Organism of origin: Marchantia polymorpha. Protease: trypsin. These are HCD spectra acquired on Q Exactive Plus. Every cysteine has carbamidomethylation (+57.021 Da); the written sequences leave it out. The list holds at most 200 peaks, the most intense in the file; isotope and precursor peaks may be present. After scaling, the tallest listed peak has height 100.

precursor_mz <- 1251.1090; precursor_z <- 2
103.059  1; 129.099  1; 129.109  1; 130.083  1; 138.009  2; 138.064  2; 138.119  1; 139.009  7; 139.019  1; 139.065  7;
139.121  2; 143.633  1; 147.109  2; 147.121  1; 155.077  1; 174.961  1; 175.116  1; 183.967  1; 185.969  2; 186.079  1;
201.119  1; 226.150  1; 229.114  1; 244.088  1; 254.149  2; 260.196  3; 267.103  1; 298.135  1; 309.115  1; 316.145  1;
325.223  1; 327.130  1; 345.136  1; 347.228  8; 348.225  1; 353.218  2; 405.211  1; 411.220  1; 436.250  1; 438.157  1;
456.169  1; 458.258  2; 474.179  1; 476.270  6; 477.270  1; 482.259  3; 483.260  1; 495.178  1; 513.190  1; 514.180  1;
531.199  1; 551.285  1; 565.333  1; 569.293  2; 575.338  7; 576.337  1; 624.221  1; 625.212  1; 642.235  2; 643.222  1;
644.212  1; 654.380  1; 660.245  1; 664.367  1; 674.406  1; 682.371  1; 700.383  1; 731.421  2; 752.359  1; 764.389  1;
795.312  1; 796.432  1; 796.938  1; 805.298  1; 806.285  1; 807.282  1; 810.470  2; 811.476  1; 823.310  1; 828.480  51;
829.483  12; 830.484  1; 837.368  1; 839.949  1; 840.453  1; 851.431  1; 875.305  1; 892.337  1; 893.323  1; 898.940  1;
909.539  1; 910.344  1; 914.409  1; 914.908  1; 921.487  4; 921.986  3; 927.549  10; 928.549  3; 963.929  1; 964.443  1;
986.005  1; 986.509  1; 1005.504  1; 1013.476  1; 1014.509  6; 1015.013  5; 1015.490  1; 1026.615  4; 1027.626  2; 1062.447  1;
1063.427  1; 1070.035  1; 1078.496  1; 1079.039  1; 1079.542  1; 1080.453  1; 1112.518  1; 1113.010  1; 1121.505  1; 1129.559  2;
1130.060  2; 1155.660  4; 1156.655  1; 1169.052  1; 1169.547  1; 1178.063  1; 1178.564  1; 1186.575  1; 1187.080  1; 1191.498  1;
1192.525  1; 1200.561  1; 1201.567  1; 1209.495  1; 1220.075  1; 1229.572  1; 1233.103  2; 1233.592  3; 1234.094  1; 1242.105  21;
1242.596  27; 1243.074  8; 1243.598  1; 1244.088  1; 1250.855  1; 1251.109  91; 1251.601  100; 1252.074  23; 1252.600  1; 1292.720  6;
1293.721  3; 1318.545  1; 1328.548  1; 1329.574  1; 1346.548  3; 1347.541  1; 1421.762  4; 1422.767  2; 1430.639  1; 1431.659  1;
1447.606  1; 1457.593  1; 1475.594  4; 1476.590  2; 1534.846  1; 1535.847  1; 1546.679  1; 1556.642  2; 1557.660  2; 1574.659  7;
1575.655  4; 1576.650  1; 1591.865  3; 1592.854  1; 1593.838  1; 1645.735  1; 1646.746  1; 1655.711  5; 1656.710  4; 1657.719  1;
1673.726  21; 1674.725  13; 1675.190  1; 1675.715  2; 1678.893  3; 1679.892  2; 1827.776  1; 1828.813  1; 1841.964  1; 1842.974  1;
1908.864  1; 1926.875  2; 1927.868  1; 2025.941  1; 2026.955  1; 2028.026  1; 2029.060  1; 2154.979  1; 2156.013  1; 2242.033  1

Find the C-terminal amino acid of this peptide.
Lysine [K].

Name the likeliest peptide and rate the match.
ENTEGEYSGLEHEVVPGVVESLK, probability 99%

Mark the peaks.
1251.601 -> prec(2+) isotope | 1251.109 -> prec(2+) | 828.480 -> y8 | 1673.726 -> b15 | 1242.105 -> prec-H2O(2+) | 1674.725 -> b15 isotope | 829.483 -> y8 isotope | 927.549 -> y9 | 347.228 -> y3 | 1574.659 -> b14 | 575.338 -> y5 | 476.270 -> y4 | 1292.720 -> y12 | 1014.509 -> y19(2+) | 1655.711 -> b15-H2O | 1015.013 -> y19(2+) isotope | 1155.660 -> y11 | 1026.615 -> y10 | 1575.655 -> b14 isotope | 1421.762 -> y13 | 1475.594 -> b13 | 1656.710 -> b15-H2O isotope | 921.487 -> y17(2+) | 1678.893 -> y16 | 1591.865 -> y15 | 921.986 -> y17(2+) isotope | 1346.548 -> b12 | 928.549 -> y9 isotope | 482.259 -> PGVVE internal | 260.196 -> y2 | 1293.721 -> y12 isotope | 254.149 -> VPG internal | 1130.060 -> y21(2+) isotope | 1476.590 -> b13 isotope | 1679.892 -> y16 isotope | 642.235 -> b6-H2O | 1556.642 -> b14-H2O | 1129.559 -> y21(2+) | 569.293 -> PGVVES internal | 353.218 -> VVPG internal | 1422.767 -> y13 isotope | 1675.715 -> b15 2nd isotope | 1926.875 -> b18 | 810.470 -> y8-H2O | 731.421 -> y7 | 458.258 -> y4-H2O | 1027.626 -> y10 isotope | 963.929 -> b18(2+) | 1186.575 -> y22(2+) | 839.949 -> y16(2+) | 1156.655 -> y11 isotope | 1457.593 -> b13-H2O | 1841.964 -> y17 | 840.453 -> y16(2+) isotope | 327.130 -> b3-H2O | 660.245 -> b6 | 1347.541 -> b12 isotope | 1187.080 -> y22(2+) isotope | 1534.846 -> y14 | 643.222 -> b6-NH3 | 1645.735 -> a15 | 1079.039 -> y20(2+) | 806.285 -> b7-NH3 | 2025.941 -> b19 | 1209.495 -> b11 | 1169.052 -> b22-H2O(2+) | 986.509 -> y18(2+) isotope | 805.298 -> b7-H2O | 1842.974 -> y17 isotope | 986.005 -> y18(2+) | 477.270 -> y4 isotope | 1063.427 -> b10-NH3 | 1927.868 -> b18 isotope | 1328.548 -> b12-H2O | 2026.955 -> b19 isotope | 244.088 -> b2 | 1121.505 -> b21(2+) | 576.337 -> y5 isotope | 1062.447 -> b10-H2O | 893.323 -> b8-NH3 | 830.484 -> y8 2nd isotope | 1079.542 -> y20(2+) isotope | 1080.453 -> b10 | 474.179 -> b4 | 674.406 -> y6 | 823.310 -> b7 | 531.199 -> b5 | 1178.063 -> b22(2+) | 796.432 -> y15(2+) | 796.938 -> y15(2+) isotope | 1657.719 -> b15-H2O 2nd isotope | 892.337 -> b8-H2O | 914.908 -> b17(2+) isotope | 2154.979 -> b20 | 1013.476 -> b19(2+) | 456.169 -> b4-H2O | 1169.547 -> b22-H2O(2+) isotope | 910.344 -> b8 | 1646.746 -> a15 isotope | 2028.026 -> y19 | 345.136 -> b3 | 837.368 -> b15(2+) | 914.409 -> b17(2+) | 1318.545 -> a12 | 513.190 -> b5-H2O | 1112.518 -> b21-H2O(2+) | 483.260 -> PGVVE internal isotope | 1576.650 -> b14 2nd isotope | 1535.847 -> y14 isotope | 1908.864 -> b18-H2O | 1827.776 -> b17 | 811.476 -> y8-H2O isotope | 1005.504 -> y19-H2O(2+) | 909.539 -> y9-H2O | 1178.564 -> b22(2+) isotope | 795.312 -> a7 | 2242.033 -> b21 | 1113.010 -> b21-H2O(2+) isotope | 514.180 -> b5-NH3 | 807.282 -> b7-NH3 isotope | 1070.035 -> y20-H2O(2+)